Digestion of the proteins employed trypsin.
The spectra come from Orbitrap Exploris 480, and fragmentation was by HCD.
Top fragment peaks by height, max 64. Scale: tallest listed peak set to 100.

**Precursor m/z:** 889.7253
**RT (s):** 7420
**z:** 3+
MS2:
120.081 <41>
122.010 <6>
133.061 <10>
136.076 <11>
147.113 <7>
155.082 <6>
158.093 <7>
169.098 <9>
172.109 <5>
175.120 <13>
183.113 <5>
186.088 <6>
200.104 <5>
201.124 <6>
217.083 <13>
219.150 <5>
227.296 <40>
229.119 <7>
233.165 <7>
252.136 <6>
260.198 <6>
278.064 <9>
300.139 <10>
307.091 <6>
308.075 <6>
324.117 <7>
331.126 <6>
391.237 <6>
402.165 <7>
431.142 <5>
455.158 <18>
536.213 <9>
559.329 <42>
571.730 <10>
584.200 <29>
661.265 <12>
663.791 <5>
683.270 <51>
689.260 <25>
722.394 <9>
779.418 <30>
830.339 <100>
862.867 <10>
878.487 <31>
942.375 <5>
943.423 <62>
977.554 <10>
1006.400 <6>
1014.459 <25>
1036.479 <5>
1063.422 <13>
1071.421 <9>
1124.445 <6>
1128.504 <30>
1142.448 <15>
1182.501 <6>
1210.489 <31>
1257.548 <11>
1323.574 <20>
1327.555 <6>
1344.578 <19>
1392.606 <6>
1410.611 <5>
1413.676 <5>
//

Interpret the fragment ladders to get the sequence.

The neutral mass is 2666.154 Da for the 3+ precursor at m/z 889.7253.

y ladder as read from the C-terminus, with water plus a proton (19.018) as the base:
y1 175.120: +156.102 = R
y2 324.117: +148.997 = C(+45.99)
y3 455.158: +131.041 = M
y4 584.200: +129.042 = E
y5 683.270: +99.070 = V
y6 830.339: +147.069 = F
y7 943.423: +113.084 = L/I
y8 1014.459: +71.036 = A
y9 1128.504: +114.045 = N
y10 1257.548: +129.044 = E
y11 1344.578: +87.030 = S
Interval from the last y ion to the full peptide (MH+): 1322.58 = an unassigned stretch

b fragments, read from the N-terminus, starting with one proton (1.007):
b(n) 308.075: +307.068 = an unassigned stretch
b(n) 689.260: +381.185 = an unassigned stretch
b(n) 1006.400: +317.140 = an unassigned stretch
b(n) 1063.422: +57.022 = G
b(n) 1210.489: +147.067 = F
b(n) 1323.574: +113.085 = L/I
b(n) 1410.611: +87.037 = S

From these steps alone: [gap 307.068][gap 381.185][gap 317.140]GFLSENALFVEMC(+45.99)R. Read L as L or I.

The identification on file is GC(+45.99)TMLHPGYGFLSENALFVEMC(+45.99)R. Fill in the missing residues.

- GC(+45.99)T: calculated 307.066, observed 307.068
- MLH: calculated 381.183, observed 381.185
- PGY: calculated 317.138, observed 317.140
The peptide's calculated mass is 2666.128 Da.

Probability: 90%
Marked peaks: y1 175.120, y2 324.117, y3 455.158, y4 584.200, y5 683.270, y6 830.339, y7 943.423, y8 1014.459, y9 1128.504, y10 1257.548, y11 1344.578, b3 308.075, b6 689.260, b9 1006.400, b10 1063.422, b11 1210.489, b12 1323.574, b13 1410.611, b16^2 862.867, y1-NH3 158.093, y2-NH3 307.091, y11-NH3 1327.555, y11-H2O^2 663.791, b13-H2O 1392.606, a6 661.265, a11 1182.501, int(PG) 155.082, int(LS-H2O) 183.113, int(NA) 186.088, int(LS) 201.124, int(SE) 217.083, int(VE) 229.119, int(SEN) 331.126, int(SENA) 402.165, immonium F 120.081, immonium Y 136.076